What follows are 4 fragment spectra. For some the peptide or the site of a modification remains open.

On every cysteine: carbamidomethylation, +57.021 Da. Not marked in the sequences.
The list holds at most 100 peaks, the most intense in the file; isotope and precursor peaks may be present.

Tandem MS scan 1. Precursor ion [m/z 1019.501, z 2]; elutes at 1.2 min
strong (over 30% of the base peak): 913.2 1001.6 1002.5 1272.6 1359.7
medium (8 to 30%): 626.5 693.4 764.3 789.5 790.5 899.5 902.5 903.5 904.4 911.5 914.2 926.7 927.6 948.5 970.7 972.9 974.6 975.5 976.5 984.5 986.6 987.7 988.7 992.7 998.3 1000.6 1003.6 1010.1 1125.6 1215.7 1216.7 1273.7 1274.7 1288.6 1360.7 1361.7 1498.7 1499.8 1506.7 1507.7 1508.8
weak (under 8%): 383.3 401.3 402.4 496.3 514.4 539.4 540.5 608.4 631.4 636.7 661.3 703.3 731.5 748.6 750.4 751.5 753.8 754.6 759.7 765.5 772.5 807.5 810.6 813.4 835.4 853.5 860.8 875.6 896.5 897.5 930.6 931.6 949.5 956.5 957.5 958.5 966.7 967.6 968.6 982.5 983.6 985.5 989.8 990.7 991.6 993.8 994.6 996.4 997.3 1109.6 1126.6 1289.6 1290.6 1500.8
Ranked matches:
  SVMTLFSGPTDIYSHQVR, 0.90
Fragment matches:
401.3  b4-H2O
402.4  y3
514.4  b5-H2O
539.4  y4
626.5  y5
661.3  b6-H2O
789.5  y6
790.5  y6 13C
902.5  y7
903.5  y7 13C
926.7  y16^2+
1000.6  y8-NH3
1215.7  y10
1216.7  y10 13C
1272.6  y11
1273.7  y11 13C
1359.7  y12
1360.7  y12 13C
1499.8  b14
1500.8  b14 13C
1506.7  y13
1507.7  y13 13C

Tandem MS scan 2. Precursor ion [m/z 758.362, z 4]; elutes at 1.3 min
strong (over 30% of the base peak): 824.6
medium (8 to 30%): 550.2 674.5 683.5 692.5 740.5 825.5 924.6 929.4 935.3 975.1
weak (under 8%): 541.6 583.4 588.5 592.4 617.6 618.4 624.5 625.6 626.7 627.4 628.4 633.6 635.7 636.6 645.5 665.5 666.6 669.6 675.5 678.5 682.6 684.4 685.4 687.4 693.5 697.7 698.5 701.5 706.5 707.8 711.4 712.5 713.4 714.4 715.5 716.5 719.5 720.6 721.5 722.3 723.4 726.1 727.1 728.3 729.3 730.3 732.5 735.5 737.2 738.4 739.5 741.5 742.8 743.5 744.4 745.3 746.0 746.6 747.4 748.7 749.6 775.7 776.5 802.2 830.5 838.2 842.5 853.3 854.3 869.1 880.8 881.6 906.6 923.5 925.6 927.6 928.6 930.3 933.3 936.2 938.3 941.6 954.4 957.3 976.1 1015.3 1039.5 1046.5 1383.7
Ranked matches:
  VQSGTHGN[Deamidated]ATQTSIPGVFAAGDVMDHIYR, 0.45
  VQ[Deamidated]SGTHGNATQTSIPGVFAAGDVMDHIYR, 0.40
  VQSGTHGNATQ[Deamidated]TSIPGVFAAGDVMDHIYR, 0.05
Localization is not certain.
Fragment matches, assuming the first:
550.2  y15^3+
683.5  b14-H2O^2+
692.5  b14^2+
824.6  y15^2+
853.3  b9
924.6  y17^2+
935.3  y27^3+
975.1  y18^2+
1383.7  b14

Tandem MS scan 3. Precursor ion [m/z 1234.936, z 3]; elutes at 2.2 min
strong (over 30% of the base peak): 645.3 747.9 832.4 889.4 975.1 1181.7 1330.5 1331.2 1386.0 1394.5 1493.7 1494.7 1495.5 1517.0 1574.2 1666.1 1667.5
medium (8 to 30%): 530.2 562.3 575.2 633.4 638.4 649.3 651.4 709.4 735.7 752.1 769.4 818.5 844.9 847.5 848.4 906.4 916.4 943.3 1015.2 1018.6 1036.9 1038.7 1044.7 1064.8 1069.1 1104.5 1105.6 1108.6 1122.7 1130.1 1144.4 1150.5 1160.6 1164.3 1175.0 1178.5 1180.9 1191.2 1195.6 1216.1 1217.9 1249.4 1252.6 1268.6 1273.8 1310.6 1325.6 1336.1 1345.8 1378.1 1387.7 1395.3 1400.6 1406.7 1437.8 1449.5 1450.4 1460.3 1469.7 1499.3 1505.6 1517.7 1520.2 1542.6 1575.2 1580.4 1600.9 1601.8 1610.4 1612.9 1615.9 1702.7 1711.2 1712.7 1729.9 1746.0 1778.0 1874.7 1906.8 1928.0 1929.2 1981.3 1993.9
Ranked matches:
  VLCLADDEQDALTQLAAVLAVGSQALW[Trp->Kynurenin]SDDAFHR, 0.35
Fragment matches:
530.2  y4
645.3  y5
769.4  b7-H2O
832.4  y15^2+
847.5  y7
916.4  b8
1044.7  b9
1130.1  y21^2+
1150.5  y9
1180.9  y22^2+
1325.6  b12-H2O
1330.5  y25^2+
1394.5  y26^2+
1493.7  y13
1494.7  y13 13C
1574.2  y29^2+
1666.1  y31^2+
1746.0  y32^2+

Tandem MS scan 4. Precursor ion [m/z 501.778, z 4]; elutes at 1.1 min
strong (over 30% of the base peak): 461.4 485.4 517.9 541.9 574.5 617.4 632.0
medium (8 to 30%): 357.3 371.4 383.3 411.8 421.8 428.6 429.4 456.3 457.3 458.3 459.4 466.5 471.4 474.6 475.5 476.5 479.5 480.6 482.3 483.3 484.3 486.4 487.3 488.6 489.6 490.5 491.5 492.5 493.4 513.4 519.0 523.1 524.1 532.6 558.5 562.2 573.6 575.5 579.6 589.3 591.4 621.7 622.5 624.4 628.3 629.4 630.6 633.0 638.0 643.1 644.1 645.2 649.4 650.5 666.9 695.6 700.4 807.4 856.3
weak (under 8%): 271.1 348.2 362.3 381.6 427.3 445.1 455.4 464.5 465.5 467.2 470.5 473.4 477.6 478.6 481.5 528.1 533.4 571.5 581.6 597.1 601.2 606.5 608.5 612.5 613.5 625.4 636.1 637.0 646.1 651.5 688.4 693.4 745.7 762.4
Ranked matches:
  RQLDDLDLIVVDHPQVK as its M+1 isotope, 0.99
Fragment matches:
371.4  b6^2+
461.4  y8^2+
471.4  y4
485.4  b8^2+
513.4  b4
517.9  y9^2+
541.9  b9^2+
574.5  y10^2+
608.5  y5
628.3  b5
629.4  b5 13C
632.0  y11^2+
688.4  y12^2+
856.3  b7

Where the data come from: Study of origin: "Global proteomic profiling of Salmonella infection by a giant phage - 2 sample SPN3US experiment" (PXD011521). The enzyme used for digestion was trypsin. The measurements were made on LTQ Orbitrap Velos. Fragment tolerance: 0.5 m/z.